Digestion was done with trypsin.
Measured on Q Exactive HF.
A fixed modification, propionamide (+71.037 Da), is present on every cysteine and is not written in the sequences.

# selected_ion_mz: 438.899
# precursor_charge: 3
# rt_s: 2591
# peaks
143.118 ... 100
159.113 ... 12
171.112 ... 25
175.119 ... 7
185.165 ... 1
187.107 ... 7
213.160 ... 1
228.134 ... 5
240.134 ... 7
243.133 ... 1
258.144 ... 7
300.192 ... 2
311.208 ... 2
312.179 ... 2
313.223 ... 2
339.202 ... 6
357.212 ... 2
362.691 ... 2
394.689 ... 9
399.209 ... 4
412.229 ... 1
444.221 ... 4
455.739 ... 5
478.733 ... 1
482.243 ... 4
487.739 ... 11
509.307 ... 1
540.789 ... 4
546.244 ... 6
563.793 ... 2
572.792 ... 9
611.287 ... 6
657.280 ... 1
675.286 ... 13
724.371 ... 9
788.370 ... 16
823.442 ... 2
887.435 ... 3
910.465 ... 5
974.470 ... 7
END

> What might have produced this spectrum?
* GIGISVLEM[Oxidation]SHR [0.99]

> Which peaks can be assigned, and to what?
a2 143.12, internal SV-CO 159.11, b2 171.11, y1 175.12, internal VL-CO 185.17, internal SV 187.11, internal VL 213.16, b3 228.13, internal GIS-H2O 240.13, internal LE 243.13, internal GIS 258.14, internal ISV 300.19, y2 312.18, internal GISV 357.21, y6-CH4SO^2 362.69, y6^2 394.69, y3 399.21, y7^2 444.22, y8-CH4SO^2 455.74, y8-H2O^2 478.73, y4-CH4SO 482.24, y8^2 487.74, b6-H2O 509.31, y10-CH4SO^2 540.79, y4 546.24, y10^2 572.79, y5-CH4SO 611.29, y5-H2O 657.28, y5 675.29, y6-CH4SO 724.37, y6 788.37, y7-CH4SO 823.44, y7 887.44, y8 974.47

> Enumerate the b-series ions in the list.
b2 and b3.

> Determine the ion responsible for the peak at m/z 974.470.
m/z: 974.470 | Ion: y8 | Description: the last 8 residues (SVLEMSHR), charge 1+

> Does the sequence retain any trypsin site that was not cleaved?
None present.

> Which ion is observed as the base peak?
m/z 143.118 is labelled a2, which refers to the first 2 residues (GI), charge 1+, minus CO.